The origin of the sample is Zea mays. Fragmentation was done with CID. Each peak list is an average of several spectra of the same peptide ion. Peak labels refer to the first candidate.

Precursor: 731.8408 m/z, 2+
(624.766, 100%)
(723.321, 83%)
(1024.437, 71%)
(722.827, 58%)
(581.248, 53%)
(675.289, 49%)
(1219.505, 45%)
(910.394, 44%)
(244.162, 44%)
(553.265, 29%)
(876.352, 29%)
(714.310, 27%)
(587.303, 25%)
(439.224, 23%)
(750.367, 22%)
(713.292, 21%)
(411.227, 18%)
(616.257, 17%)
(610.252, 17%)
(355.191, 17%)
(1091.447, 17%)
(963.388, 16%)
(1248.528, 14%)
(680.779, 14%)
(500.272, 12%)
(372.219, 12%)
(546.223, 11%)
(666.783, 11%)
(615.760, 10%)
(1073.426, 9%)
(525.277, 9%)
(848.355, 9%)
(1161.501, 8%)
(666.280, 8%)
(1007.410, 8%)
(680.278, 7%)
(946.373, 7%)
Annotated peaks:
244.162	y2
355.191	y3-NH3
372.219	y3
411.227	a4
439.224	b4
500.272	y4
525.277	a5
546.223	b9 2+
553.265	b5
581.248	y9 2+
587.303	y5
610.252	b10 2+
615.760	y10-H2O 2+
616.257	y10-NH3 2+
624.766	y10 2+
666.280	y11-H2O 2+
666.783	y11-H2O 2+ isotope
675.289	y11 2+
713.292	b6
722.827	precursor-H2O 2+
723.321	precursor-NH3 2+
750.367	y6
848.355	a7
876.352	b7
910.394	y7
963.388	b8
1007.410	y8-NH3
1024.437	y8
1073.426	b9-H2O
1091.447	b9
1161.501	y9
1219.505	b10
1248.528	y10
Best match: LTSHNC[Carbamidomethyl]YSQQPK
P(correct): 99%
PTMs: carbamidomethylation on C6 | Share of listed intensity explained: 94%